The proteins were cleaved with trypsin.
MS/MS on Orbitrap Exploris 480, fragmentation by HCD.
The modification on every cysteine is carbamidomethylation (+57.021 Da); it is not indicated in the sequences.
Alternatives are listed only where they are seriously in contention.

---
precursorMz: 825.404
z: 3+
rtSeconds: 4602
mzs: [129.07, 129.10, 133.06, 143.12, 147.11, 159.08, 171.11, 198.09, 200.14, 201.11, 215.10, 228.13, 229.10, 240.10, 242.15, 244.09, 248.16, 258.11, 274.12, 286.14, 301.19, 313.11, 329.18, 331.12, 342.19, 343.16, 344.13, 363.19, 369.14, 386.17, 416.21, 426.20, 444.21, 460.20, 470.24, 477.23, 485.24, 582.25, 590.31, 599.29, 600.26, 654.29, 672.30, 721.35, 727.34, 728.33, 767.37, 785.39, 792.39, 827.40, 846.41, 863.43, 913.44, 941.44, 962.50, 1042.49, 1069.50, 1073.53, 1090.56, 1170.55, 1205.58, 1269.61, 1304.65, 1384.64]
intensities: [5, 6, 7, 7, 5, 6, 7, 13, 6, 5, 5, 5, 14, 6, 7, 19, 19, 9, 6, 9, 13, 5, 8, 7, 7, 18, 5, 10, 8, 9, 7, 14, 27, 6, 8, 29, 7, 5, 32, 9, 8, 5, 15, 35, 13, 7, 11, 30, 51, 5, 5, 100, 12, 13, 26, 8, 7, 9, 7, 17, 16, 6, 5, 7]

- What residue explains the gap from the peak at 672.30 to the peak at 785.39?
  The spacing of 113.09 matches leucine or isoleucine (L/I), whose residue mass is 113.08.

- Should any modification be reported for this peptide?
  None to report.

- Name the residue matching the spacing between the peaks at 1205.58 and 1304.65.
  The separation is 99.07, consistent with valine (V) at residue mass 99.07.

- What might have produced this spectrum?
  1. GTGLDPMIQEQVDQVAAMLNDTK (prob. 99%)

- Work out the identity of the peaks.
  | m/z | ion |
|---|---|
| 147.11 | y1 |
| 248.16 | y2 |
| 363.19 | y3 |
| 477.23 | y4 |
| 590.31 | y5 |
| 721.35 | y6 |
| 792.39 | y7 |
| 863.43 | y8 |
| 962.50 | y9 |
| 1090.56 | y10 |
| 1205.58 | y11 |
| 1304.65 | y12 |
| 159.08 | b2 |
| 329.18 | b4 |
| 444.21 | b5 |
| 672.30 | b7 |
| 785.39 | b8 |
| 913.44 | b9 |
| 1042.49 | b10 |
| 1170.55 | b11 |
| 1269.61 | b12 |
| 1384.64 | b13 |
| 129.10 | y1-H2O |
| 460.20 | y4-NH3 |
| 846.41 | y8-NH3 |
| 198.09 | b3-H2O |
| 426.20 | b5-H2O |
| 654.29 | b7-H2O |
| 767.37 | b8-H2O |
| 301.19 | a4 |
| 416.21 | a5 |
| 143.12 | int. GL-CO |
| 171.11 | int. GL |
| 200.14 | int. QV-CO |
| 201.11 | int. PM-CO |
| 215.10 | int. VD |
| 228.13 | int. QV |
| 229.10 | int. PM |
| 240.10 | int. QE-H2O |
| 242.15 | int. IQ |
| 244.09 | int. DQ |
| 258.11 | int. QE |
| 274.12 | int. AAM |
| 286.14 | int. GLD |
| 313.11 | int. NDT-H2O |
| 331.12 | int. NDT |
| 342.19 | int. PMI |
| 343.16 | int. QVD |
| 344.13 | int. DPM |
| 386.17 | int. QEQ |
| 470.24 | int. PMIQ |
| 485.24 | int. QEQV |
| 599.29 | int. PMIQE |
| 727.34 | int. PMIQEQ |

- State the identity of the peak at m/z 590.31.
  The peak at m/z 590.31 is assigned to y5, which represents the last 5 residues (LNDTK), charge 1+.

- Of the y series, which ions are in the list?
  y1, y2, y3, y4, y5, y6, y7, y8, y9, y10, y11 and y12.